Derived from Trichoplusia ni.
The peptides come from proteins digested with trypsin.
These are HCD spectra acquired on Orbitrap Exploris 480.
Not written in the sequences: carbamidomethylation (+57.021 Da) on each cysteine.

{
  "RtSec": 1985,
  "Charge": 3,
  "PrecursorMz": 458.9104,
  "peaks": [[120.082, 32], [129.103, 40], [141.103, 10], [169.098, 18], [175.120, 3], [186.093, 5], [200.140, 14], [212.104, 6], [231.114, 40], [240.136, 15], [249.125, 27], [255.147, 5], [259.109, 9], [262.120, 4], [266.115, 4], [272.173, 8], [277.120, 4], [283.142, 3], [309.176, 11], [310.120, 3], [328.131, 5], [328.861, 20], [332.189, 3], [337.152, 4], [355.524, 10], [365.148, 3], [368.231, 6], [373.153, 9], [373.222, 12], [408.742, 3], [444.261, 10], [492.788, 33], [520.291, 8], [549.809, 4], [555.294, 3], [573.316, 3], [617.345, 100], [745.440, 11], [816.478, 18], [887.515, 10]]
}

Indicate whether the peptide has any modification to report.
No modifications to list.

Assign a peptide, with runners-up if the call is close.
1) EFNPAAKPFTPR (0.99)

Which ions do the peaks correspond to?
y1 at 175.120, y2 at 272.173, y3 at 373.222, y4 at 520.291, y5 at 617.345, y5++ at 309.176, y6 at 745.440, y7 at 816.478, y7++ at 408.742, y8 at 887.515, y8++ at 444.261, y9++ at 492.788, y9+++ at 328.861, y10++ at 549.809, b2 at 277.120, y2-NH3 at 255.147, b2-H2O at 259.109, b3-H2O at 373.153, a2 at 249.125, int PA-CO at 141.103, int PA at 169.098, int AK at 200.140, int NP at 212.104, int PAA at 240.136, int FN at 262.120, int NPA at 283.142, int PAAK at 368.231, imm. F at 120.082